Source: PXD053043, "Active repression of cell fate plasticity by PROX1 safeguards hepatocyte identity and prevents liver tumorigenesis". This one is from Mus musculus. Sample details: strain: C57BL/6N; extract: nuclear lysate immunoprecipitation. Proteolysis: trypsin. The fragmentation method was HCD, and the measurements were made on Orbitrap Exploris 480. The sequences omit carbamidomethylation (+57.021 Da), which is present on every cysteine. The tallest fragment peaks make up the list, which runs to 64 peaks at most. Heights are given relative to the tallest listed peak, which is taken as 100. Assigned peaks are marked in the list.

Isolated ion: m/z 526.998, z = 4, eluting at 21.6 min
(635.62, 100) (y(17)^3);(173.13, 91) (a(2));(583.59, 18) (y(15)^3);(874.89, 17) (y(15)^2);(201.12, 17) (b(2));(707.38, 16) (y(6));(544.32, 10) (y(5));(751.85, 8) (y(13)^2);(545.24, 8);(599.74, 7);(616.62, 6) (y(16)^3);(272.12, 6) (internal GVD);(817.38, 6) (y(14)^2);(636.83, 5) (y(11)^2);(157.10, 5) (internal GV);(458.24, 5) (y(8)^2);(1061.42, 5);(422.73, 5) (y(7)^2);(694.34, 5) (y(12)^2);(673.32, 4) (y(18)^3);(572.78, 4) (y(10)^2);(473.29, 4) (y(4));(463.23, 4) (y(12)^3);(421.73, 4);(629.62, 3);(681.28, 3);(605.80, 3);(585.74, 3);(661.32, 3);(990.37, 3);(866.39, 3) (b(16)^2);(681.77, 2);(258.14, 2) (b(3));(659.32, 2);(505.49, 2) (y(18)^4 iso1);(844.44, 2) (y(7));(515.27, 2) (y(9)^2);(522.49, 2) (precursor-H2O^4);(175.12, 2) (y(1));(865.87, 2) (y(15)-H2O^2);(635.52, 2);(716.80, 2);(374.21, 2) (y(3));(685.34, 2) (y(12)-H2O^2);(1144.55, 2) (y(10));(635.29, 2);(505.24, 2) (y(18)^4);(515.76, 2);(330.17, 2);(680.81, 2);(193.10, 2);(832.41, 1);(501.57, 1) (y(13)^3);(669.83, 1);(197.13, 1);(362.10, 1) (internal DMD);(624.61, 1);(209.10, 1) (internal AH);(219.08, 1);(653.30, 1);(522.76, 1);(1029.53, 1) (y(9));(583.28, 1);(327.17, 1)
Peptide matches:
1. SLGVDMDDKN[Deamidated]NAHYAVQAR, more likely than not
2. SLGVDMDDKNN[Deamidated]AHYAVQAR, less likely